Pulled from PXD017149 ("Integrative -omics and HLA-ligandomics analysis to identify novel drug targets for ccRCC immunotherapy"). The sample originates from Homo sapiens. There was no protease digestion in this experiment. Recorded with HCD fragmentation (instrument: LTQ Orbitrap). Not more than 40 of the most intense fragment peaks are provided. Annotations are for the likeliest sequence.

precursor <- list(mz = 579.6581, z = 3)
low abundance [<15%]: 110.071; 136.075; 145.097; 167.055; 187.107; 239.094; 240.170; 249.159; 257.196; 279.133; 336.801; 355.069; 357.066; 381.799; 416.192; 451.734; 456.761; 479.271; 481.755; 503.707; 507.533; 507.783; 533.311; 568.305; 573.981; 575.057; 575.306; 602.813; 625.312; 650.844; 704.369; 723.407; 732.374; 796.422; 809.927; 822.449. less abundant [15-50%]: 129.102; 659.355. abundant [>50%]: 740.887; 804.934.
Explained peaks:
740.887  y11^2
804.934  y12^2
129.102  b2^2
659.355  y10^2
279.133  y2
573.981  precursor-NH3^3
732.374  y11-NH3^2
796.422  y12-NH3^2
602.813  y9^2
136.075  immonium Y
456.761  y7^2
110.071  immonium H
257.196  b2
416.192  y3
650.844  y10-NH3^2
240.170  b2-NH3
Best match: KKYLYEIARRHPY
Assignment confidence: secure, 99%
Not ruled out: nothing close
PTMs: none
Calculated monoisotopic mass: 1735.9522 Da
Mass error: +0.2 ppm
Backbone bonds with an ion: 7 of 12
Residues the ladder does not order: Y5-E6, I7-R10, P12-Y13